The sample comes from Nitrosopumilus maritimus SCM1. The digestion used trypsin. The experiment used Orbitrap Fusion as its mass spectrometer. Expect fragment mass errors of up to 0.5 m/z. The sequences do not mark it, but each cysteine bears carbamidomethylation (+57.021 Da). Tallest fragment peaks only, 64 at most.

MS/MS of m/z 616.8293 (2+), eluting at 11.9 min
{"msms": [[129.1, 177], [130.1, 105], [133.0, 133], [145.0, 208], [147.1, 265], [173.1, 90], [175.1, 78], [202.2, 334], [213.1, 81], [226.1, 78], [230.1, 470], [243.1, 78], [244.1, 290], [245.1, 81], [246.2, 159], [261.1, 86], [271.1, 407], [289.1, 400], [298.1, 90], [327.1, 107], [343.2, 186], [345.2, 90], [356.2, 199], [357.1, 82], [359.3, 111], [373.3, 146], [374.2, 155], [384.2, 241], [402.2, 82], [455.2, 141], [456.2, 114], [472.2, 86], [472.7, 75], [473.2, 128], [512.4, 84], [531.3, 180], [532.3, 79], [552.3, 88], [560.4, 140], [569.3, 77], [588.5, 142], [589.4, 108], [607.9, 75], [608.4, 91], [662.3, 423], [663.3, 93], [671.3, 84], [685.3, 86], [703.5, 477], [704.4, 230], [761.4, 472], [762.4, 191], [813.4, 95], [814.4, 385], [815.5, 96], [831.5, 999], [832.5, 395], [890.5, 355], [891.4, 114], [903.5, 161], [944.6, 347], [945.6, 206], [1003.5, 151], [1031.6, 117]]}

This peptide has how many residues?
12 residues.

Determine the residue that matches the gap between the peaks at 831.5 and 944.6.
Spacing 113.1 -> leucine or isoleucine (L/I), residue mass 113.1.

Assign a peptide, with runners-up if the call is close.
SGGSIQDTQIVK (prob. 98%)

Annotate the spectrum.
{"y7": 831.5, "y6": 703.5, "b4-H2O": 271.1, "b4": 289.1, "y7 isotope": 832.5, "y7-NH3": 814.4, "y8": 944.6, "b3": 202.2, "y1": 147.1, "b5-H2O": 384.2, "y6 isotope": 704.4, "b2": 145.0, "y8 isotope": 945.6, "y1-H2O": 129.1, "y2": 246.2, "a5": 374.2, "y5": 588.5, "y9": 1031.6, "y3": 359.3, "y7-NH3 isotope": 815.5, "a4": 261.1, "b5": 402.2, "y8²⁺": 472.7, "p-H2O²⁺": 607.9}

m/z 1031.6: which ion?
The signal at m/z 1031.6 corresponds to y9, namely the last 9 residues (SIQDTQIVK), charge 1+.

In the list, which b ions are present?
b2, b3, b4 and b5.

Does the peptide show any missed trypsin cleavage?
There are none.